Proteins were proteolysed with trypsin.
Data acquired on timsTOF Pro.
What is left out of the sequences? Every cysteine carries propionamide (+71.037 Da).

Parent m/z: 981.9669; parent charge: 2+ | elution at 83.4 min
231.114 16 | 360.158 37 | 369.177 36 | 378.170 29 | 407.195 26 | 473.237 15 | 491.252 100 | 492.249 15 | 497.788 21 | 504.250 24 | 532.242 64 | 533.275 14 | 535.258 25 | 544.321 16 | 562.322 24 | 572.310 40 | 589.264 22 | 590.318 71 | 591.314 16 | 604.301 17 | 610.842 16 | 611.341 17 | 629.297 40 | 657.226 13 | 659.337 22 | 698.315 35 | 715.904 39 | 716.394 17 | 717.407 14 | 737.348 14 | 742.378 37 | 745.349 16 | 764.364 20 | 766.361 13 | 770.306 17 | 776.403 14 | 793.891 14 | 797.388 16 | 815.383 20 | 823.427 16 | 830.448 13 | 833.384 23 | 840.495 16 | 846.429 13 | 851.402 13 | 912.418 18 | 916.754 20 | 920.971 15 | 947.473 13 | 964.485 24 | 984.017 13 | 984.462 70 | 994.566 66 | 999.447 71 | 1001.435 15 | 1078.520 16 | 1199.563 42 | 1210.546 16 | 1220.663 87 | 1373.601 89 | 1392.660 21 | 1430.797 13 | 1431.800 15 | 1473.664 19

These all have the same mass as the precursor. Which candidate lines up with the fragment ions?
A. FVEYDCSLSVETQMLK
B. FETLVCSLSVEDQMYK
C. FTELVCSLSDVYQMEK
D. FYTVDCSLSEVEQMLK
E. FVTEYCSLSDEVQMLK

FTELVCSLSDVYQMEK, labeled C. Totals of matched b and y ions: 0 for A, 10 for B, 14 for C, 0 for D and 0 for E.

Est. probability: 0.99
Identified fragments:
231.114 b2-H2O
360.158 b3-H2O
378.170 b3
407.195 y3
473.237 b4-H2O
491.252 b4
535.258 y4
562.322 a5
572.310 b5-H2O
590.318 b5
698.315 y5
764.364 b6
797.388 y6
833.384 b7-H2O
851.402 b7
912.418 y7
964.485 b8
999.447 y8
1199.563 y10
1373.601 y11